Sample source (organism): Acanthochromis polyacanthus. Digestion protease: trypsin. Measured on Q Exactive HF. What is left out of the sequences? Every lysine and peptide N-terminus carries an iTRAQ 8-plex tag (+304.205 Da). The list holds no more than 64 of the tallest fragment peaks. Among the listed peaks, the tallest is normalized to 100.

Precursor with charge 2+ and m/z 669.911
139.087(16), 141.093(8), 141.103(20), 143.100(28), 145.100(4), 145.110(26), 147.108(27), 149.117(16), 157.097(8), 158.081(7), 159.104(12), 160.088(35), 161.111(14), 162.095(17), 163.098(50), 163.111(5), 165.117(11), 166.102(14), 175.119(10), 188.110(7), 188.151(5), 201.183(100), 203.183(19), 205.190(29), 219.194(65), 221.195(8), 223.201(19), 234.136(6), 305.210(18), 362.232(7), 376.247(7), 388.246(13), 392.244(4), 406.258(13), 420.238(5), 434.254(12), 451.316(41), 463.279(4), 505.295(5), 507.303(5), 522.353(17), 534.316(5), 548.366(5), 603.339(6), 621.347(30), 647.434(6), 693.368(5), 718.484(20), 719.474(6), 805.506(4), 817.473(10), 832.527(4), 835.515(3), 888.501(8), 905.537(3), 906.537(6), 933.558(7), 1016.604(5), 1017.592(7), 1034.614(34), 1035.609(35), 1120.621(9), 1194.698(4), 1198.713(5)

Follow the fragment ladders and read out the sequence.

Taking the precursor at m/z 669.911 with its charge of 2+, we get a neutral mass of 1337.807 Da.

Reading from the C-terminal end, the y series starts at water plus a proton (19.018):
y1 451.316: +432.298 = K(+304.21)
y2 522.353: +71.037 = A
y4 718.484: +196.131 = a gap that may be P + V (this step gives no order)
y5 832.527: +114.043 = N
y6 933.558: +101.031 = T
Last y ion to MH+: 405.26 = T with the terminal +304.21

In the b series, reading runs from the N-terminus and begins at a proton (1.007):
b1 406.258: +405.251 = T with the terminal +304.21
b2 507.303: +101.045 = T
b3 621.347: +114.044 = N
b5 817.473: +196.126 = a gap that may be P + V (this step gives no order)
b6 888.501: +71.028 = A
Interval from the last b ion to the full peptide (MH+ less H2O): 432.30 = K(+304.21)

Together the steps give TTN<196.126>AK, with each open stretch written as its mass.

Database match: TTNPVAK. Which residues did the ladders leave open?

196.126: PV, 196.121 by calculation
Total: 1337.813 Da calculated, 1337.807 Da from the precursor.

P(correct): 0.95
Identified fragments: y1 at 451.316; y2 at 522.353; y4 at 718.484; y5 at 832.527; y6 at 933.558; b1 at 406.258; b2 at 507.303; b3 at 621.347; b5 at 817.473; b6 at 888.501; b3-H2O at 603.339; intact tag at 305.210